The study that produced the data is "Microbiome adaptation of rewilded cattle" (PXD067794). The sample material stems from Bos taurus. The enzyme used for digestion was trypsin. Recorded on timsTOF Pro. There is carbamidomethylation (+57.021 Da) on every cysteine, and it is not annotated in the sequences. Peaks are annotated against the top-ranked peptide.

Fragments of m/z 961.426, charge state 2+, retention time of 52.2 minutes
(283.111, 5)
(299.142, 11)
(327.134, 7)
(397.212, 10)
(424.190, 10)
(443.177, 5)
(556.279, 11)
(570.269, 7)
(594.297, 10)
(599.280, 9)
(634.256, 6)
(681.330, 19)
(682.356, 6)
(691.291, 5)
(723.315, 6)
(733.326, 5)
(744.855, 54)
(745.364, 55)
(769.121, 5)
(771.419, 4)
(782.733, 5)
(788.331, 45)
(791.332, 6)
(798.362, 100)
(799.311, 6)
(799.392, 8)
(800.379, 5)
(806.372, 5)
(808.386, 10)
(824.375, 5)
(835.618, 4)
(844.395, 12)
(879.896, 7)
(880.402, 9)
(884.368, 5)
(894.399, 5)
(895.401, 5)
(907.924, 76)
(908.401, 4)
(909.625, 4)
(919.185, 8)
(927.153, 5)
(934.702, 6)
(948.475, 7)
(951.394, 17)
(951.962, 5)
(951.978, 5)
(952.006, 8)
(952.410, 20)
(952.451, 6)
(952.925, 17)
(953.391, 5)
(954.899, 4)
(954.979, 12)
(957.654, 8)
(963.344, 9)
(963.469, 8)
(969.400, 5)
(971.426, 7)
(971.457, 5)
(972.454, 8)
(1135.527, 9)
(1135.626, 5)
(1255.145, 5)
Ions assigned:
634.256 → y5
691.291 → y6 +G
788.331 → y7 +P
951.394 → y8 +Y
798.362 → y14²⁺
879.896 → y15²⁺ +Y
327.134 → b2 +YY
424.190 → b3 +P
594.297 → b5 +LG
824.375 → b7 +ET
971.457 → b8 +F
806.372 → b7-H2O
299.142 → a2
952.410 → precursor-H2O²⁺
952.925 → precursor-NH3²⁺
880.402 → y15²⁺ iso1
Likeliest peptide: YYPLGETFYPGP(ox)ECGR (confidence 40%); YYPLGETFYP(ox)GPECGR (confidence 35%)